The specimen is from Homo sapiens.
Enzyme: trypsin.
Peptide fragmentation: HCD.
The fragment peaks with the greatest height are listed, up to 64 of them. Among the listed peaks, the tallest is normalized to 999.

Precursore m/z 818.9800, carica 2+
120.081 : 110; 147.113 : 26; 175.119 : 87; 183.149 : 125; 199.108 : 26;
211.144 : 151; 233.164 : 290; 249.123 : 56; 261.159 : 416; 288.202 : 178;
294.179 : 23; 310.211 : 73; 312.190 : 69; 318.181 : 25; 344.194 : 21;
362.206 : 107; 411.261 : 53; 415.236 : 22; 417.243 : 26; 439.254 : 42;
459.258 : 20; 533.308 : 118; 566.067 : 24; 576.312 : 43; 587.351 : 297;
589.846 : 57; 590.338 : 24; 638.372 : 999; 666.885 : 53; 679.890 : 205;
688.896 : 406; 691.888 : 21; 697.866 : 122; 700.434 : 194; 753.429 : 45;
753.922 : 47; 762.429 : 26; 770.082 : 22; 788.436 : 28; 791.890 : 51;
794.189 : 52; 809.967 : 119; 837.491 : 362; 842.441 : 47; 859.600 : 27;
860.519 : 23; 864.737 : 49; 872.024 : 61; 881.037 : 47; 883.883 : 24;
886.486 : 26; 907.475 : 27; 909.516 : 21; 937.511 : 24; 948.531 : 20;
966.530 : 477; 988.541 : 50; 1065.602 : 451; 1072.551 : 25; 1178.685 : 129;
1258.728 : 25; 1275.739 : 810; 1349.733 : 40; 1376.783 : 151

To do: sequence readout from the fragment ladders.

Precursor (2+) at m/z 818.9800: neutral mass 1635.945 Da.

Beginning at water plus a proton (19.018), read the y ions from the C-terminus:
y1 175.119: +156.101 = R
y2 288.202: +113.083 = L/I
y3 417.243: +129.041 = tentatively E
y5 587.351: +170.108 = a gap that may be A + V, or G + L/I (this step gives no order)
y6 700.434: +113.083 = L/I
y7 837.491: +137.057 = H
y8 966.530: +129.039 = E
y9 1065.602: +99.072 = V
y10 1178.685: +113.083 = L/I
y11 1275.739: +97.054 = P
y12 1376.783: +101.044 = T
Mass difference, last y ion to MH+: 260.17 = a gap that may be F + L/I (this step gives no order)

For the b series, read from the N-terminus and start from a proton (1.007):
b2 261.159: +260.152 = a gap that may be F + L/I (this step gives no order)
b3 362.206: +101.047 = T
b4 459.258: +97.052 = P
b ion 937.511: +478.253 = an unassigned stretch
b ion 1349.733: +412.222 = an unassigned stretch
Step from the final b ion to the whole peptide (MH+ - H2O): 269.21 = an unassigned stretch

So far the sequence reads <gap 260.152>TPLVEHL<gap 170.108><gap 129.041>LR, with masses in place of the unread parts. L = Leu or Ile.

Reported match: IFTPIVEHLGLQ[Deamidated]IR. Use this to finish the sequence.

IF weighs 260.152, for the gap of 260.152.
GL weighs 170.106, for the gap of 170.108.
Q[Deamidated] weighs 129.043, for the gap of 129.041.
The peptide's calculated mass is 1635.935 Da.

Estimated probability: 90%
Ion assignments: F immonium 120.081, y1 175.119, int PI-CO 183.149, int TP 199.108, int PI 211.144, a2 233.164, int FT 249.123, b2 261.159, y2 288.202, int TPI-H2O 294.179, int PIV 310.211, int TPI 312.190, b3-H2O 344.194, b3 362.206, int TPIV 411.261, y3 417.243, int PIVE 439.254, b4 459.258, y9++ 533.308, int PIVEH 576.312, y5 587.351, y10++ 589.846, y11++ 638.372, y12-H2O++ 679.890, y12++ 688.896, y6 700.434, y13-H2O++ 753.429, y13-NH3++ 753.922, y13++ 762.429, p-H2O++ 809.967, y7 837.491, a8 909.516, b8 937.511, y8-H2O 948.531, y8 966.530, y9 1065.602, y10 1178.685, y11 1275.739, b12 1349.733, y12 1376.783